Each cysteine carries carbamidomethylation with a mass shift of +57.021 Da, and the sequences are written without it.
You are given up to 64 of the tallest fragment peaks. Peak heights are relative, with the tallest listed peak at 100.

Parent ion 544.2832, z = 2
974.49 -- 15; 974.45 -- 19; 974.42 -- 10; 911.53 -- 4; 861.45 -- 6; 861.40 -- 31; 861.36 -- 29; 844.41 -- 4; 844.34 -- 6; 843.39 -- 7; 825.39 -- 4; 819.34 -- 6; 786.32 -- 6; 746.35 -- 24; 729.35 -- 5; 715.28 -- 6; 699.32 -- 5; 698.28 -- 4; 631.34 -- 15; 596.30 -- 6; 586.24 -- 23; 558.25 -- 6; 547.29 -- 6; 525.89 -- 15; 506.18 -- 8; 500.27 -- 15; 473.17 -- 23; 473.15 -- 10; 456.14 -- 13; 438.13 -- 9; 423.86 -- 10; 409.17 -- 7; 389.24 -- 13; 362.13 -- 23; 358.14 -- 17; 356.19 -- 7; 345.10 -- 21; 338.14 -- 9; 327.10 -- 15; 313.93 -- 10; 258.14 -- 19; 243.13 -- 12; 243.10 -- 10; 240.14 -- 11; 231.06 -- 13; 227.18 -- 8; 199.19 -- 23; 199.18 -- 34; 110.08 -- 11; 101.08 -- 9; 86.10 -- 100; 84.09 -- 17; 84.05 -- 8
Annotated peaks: a2 at 199.18, b2 at 227.18, y2-H2O at 258.14, int DDN at 345.10, int NQL at 356.19, y3 at 389.24, y4-NH3 at 500.27, y5 at 631.34, b6 at 699.32, y6-NH3 at 729.35, y6 at 746.35, y7-H2O at 843.39, y7 at 861.40, y8 at 974.49
First choice: ILDDNQLEK
Confidence in the match: 99%
Molecular formula: C46H78N12O18
Share of listed intensity explained: 29%
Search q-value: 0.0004
Neutral mass: 1086.552 Da

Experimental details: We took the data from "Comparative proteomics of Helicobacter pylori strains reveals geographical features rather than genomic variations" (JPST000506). Recorded for this sample: organism: Helicobacter pylori. Cleaved with trypsin.